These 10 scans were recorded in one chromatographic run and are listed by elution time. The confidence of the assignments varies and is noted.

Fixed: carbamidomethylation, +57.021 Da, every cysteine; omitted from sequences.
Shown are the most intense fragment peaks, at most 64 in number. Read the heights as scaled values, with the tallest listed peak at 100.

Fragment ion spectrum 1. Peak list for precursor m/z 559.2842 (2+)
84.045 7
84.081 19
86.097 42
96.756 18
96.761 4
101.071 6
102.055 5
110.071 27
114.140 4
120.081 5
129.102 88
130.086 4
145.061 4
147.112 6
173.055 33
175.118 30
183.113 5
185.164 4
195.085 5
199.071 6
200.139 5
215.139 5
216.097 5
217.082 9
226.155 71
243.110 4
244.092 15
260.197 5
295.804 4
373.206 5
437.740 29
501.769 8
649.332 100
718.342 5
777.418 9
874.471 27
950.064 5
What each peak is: y1 +R at 175.118, y5 at 649.332, y6 +K at 777.418, y7 +P at 874.471, y7^2 at 437.740, y9^2 +GA at 501.769, b2 +DG at 173.055, b3 +A at 244.092, a2 at 145.061, a3 at 216.097, PK internal at 226.155, immonium E-H2O at 84.045, immonium K-NH3 at 84.081, immonium E at 102.055, immonium F at 120.081
Leading candidate: DGAPKPTFER, probable
PTMs: none

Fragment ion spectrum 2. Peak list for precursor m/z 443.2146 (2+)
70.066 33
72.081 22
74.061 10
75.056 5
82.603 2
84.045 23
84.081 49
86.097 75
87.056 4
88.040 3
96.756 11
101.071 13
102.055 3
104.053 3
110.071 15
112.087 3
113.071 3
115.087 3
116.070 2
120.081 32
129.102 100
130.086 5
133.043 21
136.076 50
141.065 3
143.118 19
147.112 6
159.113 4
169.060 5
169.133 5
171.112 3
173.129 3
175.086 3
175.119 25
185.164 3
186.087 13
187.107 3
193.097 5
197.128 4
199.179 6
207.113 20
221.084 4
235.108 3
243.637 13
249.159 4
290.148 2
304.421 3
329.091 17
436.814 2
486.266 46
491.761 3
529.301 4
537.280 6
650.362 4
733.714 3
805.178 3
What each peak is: nothing assigned
Leading candidate: unidentified

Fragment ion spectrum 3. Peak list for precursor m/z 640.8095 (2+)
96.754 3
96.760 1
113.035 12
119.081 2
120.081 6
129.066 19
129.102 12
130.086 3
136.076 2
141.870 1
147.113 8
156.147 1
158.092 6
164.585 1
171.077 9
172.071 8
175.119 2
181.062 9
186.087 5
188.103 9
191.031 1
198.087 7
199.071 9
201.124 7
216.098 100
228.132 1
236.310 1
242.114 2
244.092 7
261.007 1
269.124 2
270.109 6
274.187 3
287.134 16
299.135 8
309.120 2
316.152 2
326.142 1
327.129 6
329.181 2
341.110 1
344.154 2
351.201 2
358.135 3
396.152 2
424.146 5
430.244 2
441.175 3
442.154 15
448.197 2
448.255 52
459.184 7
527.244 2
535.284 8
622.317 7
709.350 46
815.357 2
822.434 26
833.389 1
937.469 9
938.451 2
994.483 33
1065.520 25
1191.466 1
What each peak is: nothing assigned
Leading candidate: unassigned

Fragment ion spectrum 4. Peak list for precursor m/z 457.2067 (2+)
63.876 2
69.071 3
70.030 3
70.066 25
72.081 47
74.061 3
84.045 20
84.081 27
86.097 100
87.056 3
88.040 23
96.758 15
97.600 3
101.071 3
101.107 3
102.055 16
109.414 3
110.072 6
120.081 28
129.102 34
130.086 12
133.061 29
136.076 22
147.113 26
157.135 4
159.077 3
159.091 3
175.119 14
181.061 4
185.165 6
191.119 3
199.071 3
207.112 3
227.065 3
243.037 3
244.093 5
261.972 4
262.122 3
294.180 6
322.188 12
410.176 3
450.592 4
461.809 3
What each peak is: nothing assigned
Leading candidate: none found

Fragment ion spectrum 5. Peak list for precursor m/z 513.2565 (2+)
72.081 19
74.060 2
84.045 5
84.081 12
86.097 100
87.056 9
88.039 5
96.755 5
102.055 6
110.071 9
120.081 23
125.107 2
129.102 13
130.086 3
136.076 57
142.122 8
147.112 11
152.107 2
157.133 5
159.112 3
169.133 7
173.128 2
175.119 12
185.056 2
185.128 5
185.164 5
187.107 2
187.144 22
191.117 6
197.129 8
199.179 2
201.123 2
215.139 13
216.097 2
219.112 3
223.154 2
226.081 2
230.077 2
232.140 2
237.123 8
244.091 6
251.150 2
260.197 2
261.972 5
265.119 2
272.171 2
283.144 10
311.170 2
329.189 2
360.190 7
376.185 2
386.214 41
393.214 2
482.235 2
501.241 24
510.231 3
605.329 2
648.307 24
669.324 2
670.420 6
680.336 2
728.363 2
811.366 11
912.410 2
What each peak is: nothing assigned
Leading candidate: no confident match

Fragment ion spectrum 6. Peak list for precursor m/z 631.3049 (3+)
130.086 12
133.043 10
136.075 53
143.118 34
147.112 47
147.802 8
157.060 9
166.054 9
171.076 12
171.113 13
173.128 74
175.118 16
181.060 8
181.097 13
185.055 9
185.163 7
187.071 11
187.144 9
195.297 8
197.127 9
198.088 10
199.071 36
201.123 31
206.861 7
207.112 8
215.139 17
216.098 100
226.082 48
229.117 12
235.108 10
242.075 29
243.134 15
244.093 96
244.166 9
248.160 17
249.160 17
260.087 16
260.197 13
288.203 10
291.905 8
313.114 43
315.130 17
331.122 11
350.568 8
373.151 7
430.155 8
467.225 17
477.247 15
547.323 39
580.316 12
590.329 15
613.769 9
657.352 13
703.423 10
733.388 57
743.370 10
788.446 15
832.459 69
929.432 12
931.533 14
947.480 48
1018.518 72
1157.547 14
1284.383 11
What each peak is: nothing assigned
Leading candidate: no confident match

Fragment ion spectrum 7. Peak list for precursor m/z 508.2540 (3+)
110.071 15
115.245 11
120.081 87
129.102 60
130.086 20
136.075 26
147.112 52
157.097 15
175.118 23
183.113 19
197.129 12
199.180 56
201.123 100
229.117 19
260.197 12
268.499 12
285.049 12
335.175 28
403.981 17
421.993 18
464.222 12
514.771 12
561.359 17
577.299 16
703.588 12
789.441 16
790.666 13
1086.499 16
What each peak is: nothing assigned
Leading candidate: no peptide assigned

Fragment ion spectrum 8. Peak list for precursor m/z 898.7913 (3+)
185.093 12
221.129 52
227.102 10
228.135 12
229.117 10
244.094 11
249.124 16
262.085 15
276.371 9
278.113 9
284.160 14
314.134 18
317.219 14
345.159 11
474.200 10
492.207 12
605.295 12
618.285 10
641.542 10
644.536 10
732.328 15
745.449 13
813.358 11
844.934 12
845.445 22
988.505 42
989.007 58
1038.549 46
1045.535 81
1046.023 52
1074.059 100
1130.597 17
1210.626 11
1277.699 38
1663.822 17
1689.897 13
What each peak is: nothing assigned
Leading candidate: no peptide assigned

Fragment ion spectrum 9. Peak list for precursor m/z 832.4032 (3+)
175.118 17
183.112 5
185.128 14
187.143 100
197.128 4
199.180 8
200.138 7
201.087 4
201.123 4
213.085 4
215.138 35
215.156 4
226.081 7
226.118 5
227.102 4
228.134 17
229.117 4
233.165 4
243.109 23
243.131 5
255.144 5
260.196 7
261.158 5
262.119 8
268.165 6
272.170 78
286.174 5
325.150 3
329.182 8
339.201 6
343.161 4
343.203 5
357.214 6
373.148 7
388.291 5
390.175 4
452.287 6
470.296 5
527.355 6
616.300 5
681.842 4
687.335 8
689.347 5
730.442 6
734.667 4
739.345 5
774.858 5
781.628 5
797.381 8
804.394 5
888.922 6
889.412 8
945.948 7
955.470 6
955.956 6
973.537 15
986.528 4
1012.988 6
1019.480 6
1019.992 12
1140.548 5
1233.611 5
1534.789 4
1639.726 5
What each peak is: nothing assigned
Leading candidate: no reliable match

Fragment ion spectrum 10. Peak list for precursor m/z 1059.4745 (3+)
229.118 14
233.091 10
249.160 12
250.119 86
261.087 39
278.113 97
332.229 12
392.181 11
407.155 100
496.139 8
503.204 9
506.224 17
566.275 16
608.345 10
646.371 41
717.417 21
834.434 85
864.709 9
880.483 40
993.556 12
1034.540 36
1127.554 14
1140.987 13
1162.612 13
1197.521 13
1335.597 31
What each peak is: nothing assigned
Leading candidate: not identified

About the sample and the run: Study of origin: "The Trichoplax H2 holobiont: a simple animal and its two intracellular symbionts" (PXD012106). This sample is of Trichoplax sp. H2 origin. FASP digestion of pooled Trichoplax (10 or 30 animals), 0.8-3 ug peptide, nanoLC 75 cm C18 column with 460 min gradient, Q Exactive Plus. Conditions of this sample: material: whole animals. Digestion was done with trypsin. The technique used to fragment the peptides was HCD.